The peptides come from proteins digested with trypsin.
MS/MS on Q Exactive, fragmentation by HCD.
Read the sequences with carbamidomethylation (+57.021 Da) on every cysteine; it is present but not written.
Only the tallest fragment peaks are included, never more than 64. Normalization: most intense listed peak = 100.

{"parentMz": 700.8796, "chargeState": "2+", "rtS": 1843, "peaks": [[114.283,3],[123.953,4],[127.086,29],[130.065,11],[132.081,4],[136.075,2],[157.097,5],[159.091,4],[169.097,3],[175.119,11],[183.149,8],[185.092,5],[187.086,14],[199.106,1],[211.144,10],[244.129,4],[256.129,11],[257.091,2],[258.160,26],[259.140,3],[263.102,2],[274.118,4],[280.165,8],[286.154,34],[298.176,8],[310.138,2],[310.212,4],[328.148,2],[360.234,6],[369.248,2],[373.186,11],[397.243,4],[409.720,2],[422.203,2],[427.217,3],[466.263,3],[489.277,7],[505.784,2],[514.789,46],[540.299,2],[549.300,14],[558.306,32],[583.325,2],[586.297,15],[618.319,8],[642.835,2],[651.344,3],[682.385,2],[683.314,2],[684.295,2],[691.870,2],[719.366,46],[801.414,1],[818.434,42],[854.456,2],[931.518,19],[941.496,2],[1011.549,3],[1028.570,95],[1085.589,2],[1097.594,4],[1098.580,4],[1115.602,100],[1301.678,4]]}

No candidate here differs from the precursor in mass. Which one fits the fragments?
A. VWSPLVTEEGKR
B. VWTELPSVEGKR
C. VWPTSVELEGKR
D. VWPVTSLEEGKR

Candidate A. Counting the matched b and y ions gives 19 for A, 8 for B, 8 for C and 12 for D.

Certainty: high
Peak labels:
* 175.119 = y1
* 360.234 = y3
* 489.277 = y4
* 618.319 = y5
* 719.366 = y6
* 818.434 = y7
* 409.720 = y7 2+
* 931.518 = y8
* 466.263 = y8 2+
* 1028.570 = y9
* 514.789 = y9 2+
* 1115.602 = y10
* 558.306 = y10 2+
* 1301.678 = y11
* 651.344 = y11 2+
* 286.154 = b2
* 373.186 = b3
* 583.325 = b5
* 682.385 = b6
* 801.414 = y7-NH3
* 1011.549 = y9-NH3
* 505.784 = y9-H2O 2+
* 1097.594 = y10-H2O
* 1098.580 = y10-NH3
* 549.300 = y10-H2O 2+
* 642.835 = y11-NH3 2+
* 258.160 = a2
* 691.870 = parent-H2O 2+
* 157.097 = internal SP-CO
* 183.149 = internal PL-CO
* 185.092 = internal SP
* 211.144 = internal PL
* 274.118 = internal WS
* 280.165 = internal SPL-H2O
* 298.176 = internal SPL
* 310.212 = internal PLV
* 397.243 = internal SPLV
* 540.299 = internal PLVTE
* 159.091 = W immonium